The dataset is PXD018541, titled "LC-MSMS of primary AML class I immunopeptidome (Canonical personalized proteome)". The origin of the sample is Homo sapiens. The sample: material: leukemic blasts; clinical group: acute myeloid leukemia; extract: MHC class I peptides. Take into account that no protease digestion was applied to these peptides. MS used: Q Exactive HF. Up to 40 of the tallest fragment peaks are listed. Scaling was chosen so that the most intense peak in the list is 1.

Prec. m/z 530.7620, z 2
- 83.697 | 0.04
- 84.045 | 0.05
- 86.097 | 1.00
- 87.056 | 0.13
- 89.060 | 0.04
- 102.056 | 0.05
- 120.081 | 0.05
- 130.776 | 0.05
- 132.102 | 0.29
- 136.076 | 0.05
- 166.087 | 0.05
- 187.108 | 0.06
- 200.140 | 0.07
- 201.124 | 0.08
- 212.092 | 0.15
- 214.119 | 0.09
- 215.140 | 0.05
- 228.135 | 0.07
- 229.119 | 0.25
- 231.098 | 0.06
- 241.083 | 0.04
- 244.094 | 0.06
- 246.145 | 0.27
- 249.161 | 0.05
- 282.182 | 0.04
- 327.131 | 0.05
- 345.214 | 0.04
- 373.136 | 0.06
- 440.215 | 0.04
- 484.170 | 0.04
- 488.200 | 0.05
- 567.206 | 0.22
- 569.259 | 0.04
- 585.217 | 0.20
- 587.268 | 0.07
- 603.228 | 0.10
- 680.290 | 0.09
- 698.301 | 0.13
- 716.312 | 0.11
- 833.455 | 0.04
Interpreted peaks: 86.097 [imm L/I] | 132.102 [y1] | 246.145 [y2] | 229.119 [y2-NH3] | 585.217 [b5-H2O] | 698.301 [b6-H2O] | 87.056 [imm N] | 716.312 [b6] | 603.228 [b5] | 214.119 [VN internal] | 228.135 [y2-H2O] | 244.094 [DQ internal] | 373.136 [EDQ internal] | 231.098 [a2] | 215.140 [TL internal] | 84.045 [imm E-H2O] | 102.056 [a1] | 241.083 [b2-H2O] | 484.170 [b4-H2O] | 345.214 [y3]
Proposed sequence: EEDQTLVNL - confident
Mods: none
Theoretical neutral mass: 1059.5084 Da
Precursor error: +1.0 ppm
Intensity explained: 70%
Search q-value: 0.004
Protein match: Heterogeneous nuclear ribonucleoprotein U-like protein 2 (HNRNPUL2, Q1KMD3)
Location: 240-248
Taxon: Homo sapiens